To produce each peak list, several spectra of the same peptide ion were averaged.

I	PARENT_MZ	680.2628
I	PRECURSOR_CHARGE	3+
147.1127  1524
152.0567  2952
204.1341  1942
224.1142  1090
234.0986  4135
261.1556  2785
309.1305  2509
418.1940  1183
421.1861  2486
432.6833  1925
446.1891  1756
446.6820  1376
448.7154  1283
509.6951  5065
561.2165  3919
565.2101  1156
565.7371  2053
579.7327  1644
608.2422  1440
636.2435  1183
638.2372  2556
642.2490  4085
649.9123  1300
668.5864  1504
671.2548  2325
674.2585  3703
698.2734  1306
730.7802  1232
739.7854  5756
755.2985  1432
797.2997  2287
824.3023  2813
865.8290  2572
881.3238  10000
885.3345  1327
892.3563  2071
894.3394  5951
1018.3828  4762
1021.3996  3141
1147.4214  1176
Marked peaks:
ion	m/z
y1+ +K	147.1127
y2+ +G	204.1341
y3+ +G	261.1556
y4+ +C(cam)	421.1861
y6+ +GC(cam)	638.2372
y8+ +GE	824.3023
y9+ +G	881.3238
y10+ +H	1018.3828
y10++	509.6951
y11+ +E	1147.4214
y13++ +GH	671.2548
y14++ +H	739.7854
y15++ +D	797.2997
y16++ +H	865.8290
y17++ +G	894.3394
y18+++ +H	642.2490
b4+	309.1305
b5+ +H	446.1891
b6+ +D	561.2165
b7+ +H	698.2734
b8+ +G	755.2985
b9+ +H	892.3563
b9++	446.6820
b10+ +E	1021.3996
b11++ +H	579.7327
b12++ +G	608.2422
y11-H2O++	565.2101
y14-H2O++	730.7802
y17-H2O++	885.3345
b3-H2O+	234.0986
a3+	224.1142
a5+	418.1940
prec-H2O+++	674.2585
Plausible peptides:
1) GGHGHDHGHEHGGEGC(cam)C(cam)GGK | very strong, 99%
Mods: carbamidomethylation on C16 and carbamidomethylation on C17; Elemental formula: C78H111N33O29S2; Calculated monoisotopic mass: 2037.7667 Da; Share of listed intensity explained: 88%; Taxon: Escherichia coli; Order not fixed by the main ion series: G13-E14, G15-C16

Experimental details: The sample is from Escherichia coli. The spectra were recorded with HCD fragmentation.